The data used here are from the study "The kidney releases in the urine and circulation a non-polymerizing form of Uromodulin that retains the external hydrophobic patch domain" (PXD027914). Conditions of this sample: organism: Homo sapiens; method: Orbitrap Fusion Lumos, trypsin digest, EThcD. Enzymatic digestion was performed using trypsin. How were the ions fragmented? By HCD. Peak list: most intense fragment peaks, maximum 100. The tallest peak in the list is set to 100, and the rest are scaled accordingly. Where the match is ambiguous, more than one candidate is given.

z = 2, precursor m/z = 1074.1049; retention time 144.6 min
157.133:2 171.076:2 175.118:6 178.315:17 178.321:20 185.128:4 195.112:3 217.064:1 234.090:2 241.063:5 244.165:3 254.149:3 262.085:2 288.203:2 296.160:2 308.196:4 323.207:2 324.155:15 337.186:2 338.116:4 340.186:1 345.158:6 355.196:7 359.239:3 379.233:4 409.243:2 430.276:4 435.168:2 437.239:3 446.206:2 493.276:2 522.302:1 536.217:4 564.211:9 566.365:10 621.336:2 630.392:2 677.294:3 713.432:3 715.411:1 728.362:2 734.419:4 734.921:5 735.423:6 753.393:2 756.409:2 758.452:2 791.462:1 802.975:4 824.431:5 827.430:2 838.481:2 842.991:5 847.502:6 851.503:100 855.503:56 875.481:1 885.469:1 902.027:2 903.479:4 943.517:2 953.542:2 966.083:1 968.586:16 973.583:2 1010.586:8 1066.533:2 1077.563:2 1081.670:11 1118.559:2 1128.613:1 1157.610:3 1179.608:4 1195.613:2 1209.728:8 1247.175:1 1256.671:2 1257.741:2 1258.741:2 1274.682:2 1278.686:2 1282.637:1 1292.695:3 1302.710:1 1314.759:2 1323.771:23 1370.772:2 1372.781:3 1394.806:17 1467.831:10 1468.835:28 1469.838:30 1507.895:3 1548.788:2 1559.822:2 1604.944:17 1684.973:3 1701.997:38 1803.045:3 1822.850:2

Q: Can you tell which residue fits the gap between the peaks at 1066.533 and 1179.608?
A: The spacing comes out at 113.075. That corresponds to leucine or isoleucine (L/I), residue mass 113.084.

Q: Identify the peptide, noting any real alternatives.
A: ALC(cam)TPPLANQLLPQSIAALR, 0.99

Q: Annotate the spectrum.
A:
157.133: a(2)
175.118: y(1)
185.128: b(2)
195.112: int PP
234.090: int C(cam)T-CO
262.085: int C(cam)T
288.203: y(2)
296.160: int TPP
308.196: int PPL
345.158: b(3)
359.239: y(3)
379.233: int PPLA
409.243: int TPPL
430.276: y(4)
446.206: b(4)
493.276: int PPLAN
621.336: int PPLANQ
630.392: y(6)
753.393: b(7)
758.452: y(7)
802.975: y(15) 2+
824.431: b(8)
838.481: y(8)-NH3
842.991: y(16)-NH3 2+
851.503: y(16) 2+
855.503: y(8)
902.027: y(17) 2+
968.586: y(9)
1066.533: b(10)
1081.670: y(10)
1179.608: b(11)
1209.728: y(11)
1274.682: b(12)-H2O
1292.695: b(12)
1323.771: y(12)
1394.806: y(13)
1507.895: y(14)
1604.944: y(15)
1684.973: y(16)-NH3
1701.997: y(16)
1803.045: y(17)

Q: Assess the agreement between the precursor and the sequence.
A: The expected m/z is 1074.1039, making the error +0.9 ppm.

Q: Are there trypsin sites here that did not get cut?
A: There are none.

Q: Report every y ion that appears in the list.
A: y1, y2, y3, y4, y6, y7, y8, y9, y10, y11, y12, y13, y14, y15, y16 and y17.

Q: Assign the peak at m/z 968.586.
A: Identity of m/z 968.586: y(9) - the last 9 residues (LPQSIAALR), charge 1+.